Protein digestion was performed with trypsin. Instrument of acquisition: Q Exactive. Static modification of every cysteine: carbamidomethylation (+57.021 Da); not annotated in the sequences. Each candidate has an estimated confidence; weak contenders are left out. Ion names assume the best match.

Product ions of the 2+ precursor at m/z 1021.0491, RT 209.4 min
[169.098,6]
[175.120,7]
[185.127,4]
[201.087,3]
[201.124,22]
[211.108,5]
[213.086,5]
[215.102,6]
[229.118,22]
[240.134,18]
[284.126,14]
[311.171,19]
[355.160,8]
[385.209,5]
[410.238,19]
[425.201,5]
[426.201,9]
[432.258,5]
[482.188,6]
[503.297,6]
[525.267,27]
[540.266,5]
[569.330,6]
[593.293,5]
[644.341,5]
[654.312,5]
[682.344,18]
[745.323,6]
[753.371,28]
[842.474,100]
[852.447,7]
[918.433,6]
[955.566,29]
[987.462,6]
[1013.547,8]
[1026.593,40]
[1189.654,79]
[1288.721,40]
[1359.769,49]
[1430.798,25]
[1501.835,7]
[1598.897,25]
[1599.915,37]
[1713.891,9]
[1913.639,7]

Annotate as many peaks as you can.
169.10 [internal PA] | 175.12 [y1+] | 185.13 [internal AI] | 201.12 [a2+] | 211.11 [b2-H2O+] | 213.09 [internal DP] | 215.10 [internal VD] | 229.12 [b2+] | 240.13 [internal PAA] | 284.13 [internal DPA] | 311.17 [internal PAAA] | 355.16 [internal DPAA] | 410.24 [internal PAAAV] | 425.20 [b4-H2O+] | 432.26 [y4+] | 503.30 [y5+] | 540.27 [b5+] | 593.29 [b6-H2O+] | 682.34 [b7+] | 753.37 [b8+] | 842.47 [y8+] | 852.45 [b9+] | 955.57 [y9+] | 1026.59 [y10+] | 1189.65 [y11+] | 1288.72 [y12+] | 1359.77 [y13+] | 1430.80 [y14+] | 1501.84 [y15+] | 1598.90 [y16+] | 1713.89 [y17+]

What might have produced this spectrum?
EVVDPAAAVYAIPELASLGR
Confidence: 0.99